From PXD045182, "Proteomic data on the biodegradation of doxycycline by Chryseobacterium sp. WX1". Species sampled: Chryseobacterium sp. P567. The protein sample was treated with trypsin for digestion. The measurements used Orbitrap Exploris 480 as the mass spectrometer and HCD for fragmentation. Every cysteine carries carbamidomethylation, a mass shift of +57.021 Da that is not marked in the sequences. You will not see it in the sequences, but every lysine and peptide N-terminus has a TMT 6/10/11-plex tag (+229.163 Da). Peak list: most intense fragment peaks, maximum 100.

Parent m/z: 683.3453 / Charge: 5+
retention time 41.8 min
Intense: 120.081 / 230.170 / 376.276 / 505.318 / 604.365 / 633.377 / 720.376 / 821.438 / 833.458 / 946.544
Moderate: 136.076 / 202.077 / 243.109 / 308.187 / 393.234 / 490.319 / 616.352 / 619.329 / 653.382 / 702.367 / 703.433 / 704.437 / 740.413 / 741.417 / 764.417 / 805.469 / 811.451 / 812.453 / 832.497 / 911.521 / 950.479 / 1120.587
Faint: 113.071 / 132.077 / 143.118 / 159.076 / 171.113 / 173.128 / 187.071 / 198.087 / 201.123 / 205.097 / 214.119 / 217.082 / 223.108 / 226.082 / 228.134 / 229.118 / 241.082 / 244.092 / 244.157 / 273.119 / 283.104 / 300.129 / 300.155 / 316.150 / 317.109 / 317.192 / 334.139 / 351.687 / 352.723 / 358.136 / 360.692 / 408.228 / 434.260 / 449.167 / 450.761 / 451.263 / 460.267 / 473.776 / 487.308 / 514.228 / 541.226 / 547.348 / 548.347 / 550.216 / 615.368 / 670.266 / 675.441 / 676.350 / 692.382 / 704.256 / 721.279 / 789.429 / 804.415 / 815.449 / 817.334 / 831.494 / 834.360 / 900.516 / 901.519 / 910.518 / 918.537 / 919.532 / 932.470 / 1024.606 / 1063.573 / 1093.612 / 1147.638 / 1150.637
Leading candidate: YPETLIFGEDTGNIGDVNQGLEGMQEK
Estimated confidence: 99%
PTMs: only the fixed ones; Molecular formula: C143[13C]8H236N34[15N]2O51S; Intensity explained: 62%; Bond coverage: 15 of 26; Measured neutral mass: 3411.690 Da; Order taken from the database: P2-E3, E9-Q19
Interpreted peaks: 120.08 (immonium F) | 136.08 (immonium Y) | 143.12 (internal IG-28) | 159.08 (internal TG) | 171.11 (internal IG) | 187.07 (internal GE) | 205.10 (internal FG) | 214.12 (internal VN) | 217.08 (internal DT) | 228.13 (internal NI) | 230.17 (tag ion) | 243.11 (internal NQ) | 244.16 (y2-18^2+) | 273.12 (internal TGN) | 300.13 (internal NQG) | 300.16 (internal GLE) | 308.19 (y3-18^2+) | 317.19 (y3^2+) | 334.14 (internal FGE) | 376.28 (y1) | 393.23 (b1) | 449.17 (internal FGED) | 487.31 (y2-18) | 505.32 (y2) | 615.37 (y3-18) | 616.35 (y3-17) | 619.33 (b3) | 633.38 (y3) | 692.38 (a4) | 702.37 (b4-18) | 720.38 (b4) | 764.42 (y4) | 804.42 (y5-17) | 805.47 (a5) | 815.45 (b5-18) | 821.44 (y5) | 833.46 (b5) | 932.47 (y6-18) | 946.54 (b6) | 950.48 (y6) | 1063.57 (y7) | 1093.61 (b7) | 1120.59 (y8) | 1150.64 (b8)